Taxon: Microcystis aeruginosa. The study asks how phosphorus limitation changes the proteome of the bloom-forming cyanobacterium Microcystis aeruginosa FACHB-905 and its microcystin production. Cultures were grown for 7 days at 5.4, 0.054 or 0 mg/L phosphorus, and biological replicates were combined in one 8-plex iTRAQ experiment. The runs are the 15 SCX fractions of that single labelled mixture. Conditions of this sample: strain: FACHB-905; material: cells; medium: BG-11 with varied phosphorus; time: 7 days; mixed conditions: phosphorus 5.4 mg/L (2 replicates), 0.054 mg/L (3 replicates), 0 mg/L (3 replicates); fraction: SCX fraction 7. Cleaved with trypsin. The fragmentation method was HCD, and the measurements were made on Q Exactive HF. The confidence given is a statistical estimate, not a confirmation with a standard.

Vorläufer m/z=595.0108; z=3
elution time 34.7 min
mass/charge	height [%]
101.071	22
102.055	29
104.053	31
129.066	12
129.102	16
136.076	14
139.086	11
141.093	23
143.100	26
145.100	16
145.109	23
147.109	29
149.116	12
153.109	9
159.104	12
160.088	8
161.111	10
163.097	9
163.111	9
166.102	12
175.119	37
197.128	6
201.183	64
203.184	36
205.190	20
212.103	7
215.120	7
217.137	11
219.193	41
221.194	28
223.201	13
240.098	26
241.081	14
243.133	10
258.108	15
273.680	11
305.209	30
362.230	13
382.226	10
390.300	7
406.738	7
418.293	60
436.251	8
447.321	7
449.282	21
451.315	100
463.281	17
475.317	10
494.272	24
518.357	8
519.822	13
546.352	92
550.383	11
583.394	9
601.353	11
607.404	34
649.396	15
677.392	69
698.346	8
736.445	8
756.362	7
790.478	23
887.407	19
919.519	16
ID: [iTRAQ8plex]-LQMLEQEGVK[iTRAQ8plex] [0.99]
PTMs: an iTRAQ 8-plex tag on the N-terminus and an iTRAQ 8-plex tag on K10 | Elemental formula: C64[13C]14H135N19[15N]2O23S | Precursor mass error: -3.6 ppm | Matched intensity: 41% | Protein match: NADH-dependent glutamate synthase small subunit (gltD, B0JUC4) | Protein positions: 210-219
Peak assignments: 451.315: y1; 550.383: y2; 607.404: y3; 736.445: y4; 418.293: b1; 546.352: b2; 677.392: b3; 790.478: b4; 919.519: b5; 390.300: a1; 518.357: a2; 649.396: a3; 101.071: immonium Q; 102.055: immonium E; 104.053: immonium M; 305.209: tag ion